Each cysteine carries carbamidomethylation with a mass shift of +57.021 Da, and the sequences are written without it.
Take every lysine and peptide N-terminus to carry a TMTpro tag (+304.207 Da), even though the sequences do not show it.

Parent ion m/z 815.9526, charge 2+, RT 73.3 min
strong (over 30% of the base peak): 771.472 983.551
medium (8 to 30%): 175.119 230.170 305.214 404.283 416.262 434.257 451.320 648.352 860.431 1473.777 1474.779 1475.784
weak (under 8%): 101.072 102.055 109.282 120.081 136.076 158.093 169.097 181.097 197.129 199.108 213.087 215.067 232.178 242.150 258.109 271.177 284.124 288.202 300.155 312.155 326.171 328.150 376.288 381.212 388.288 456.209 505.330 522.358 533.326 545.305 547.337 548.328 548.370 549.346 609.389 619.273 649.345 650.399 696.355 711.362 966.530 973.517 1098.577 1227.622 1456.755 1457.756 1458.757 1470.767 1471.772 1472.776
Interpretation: VEDPDLLEQIR
How sure: 99%
Mods: only the fixed ones; Precursor error: +0.5 ppm; Intensity explained: 59%; Bond coverage: 9 of 10; Precursor neutral mass: 1629.891 Da
Assigned peaks: 101.072: Q immonium, 102.055: E immonium, 158.093: y1-NH3, 175.119: y1, 213.087: int DP, 242.150: int QI, 258.109: int EQ, 271.177: y2-NH3, 288.202: y2, 305.214: cleaved tag, 326.171: int PDL, 376.288: a1, 404.283: b1, 416.262: y3, 505.330: a2, 533.326: b2, 545.305: y4, 648.352: b3, 696.355: int PDLLEQ, 771.472: y6, 860.431: b5, 966.530: y8-NH3, 973.517: b6, 983.551: y8, 1098.577: y9, 1227.622: y10

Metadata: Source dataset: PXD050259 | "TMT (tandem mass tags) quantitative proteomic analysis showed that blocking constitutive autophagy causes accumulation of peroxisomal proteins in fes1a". Sampled organism(s): Arabidopsis thaliana. Experimental condition: material: seedlings; medium: MS solid medium. Enzymatic digestion was performed using trypsin. Peptides were fragmented with HCD and the spectra were recorded on Q Exactive HF.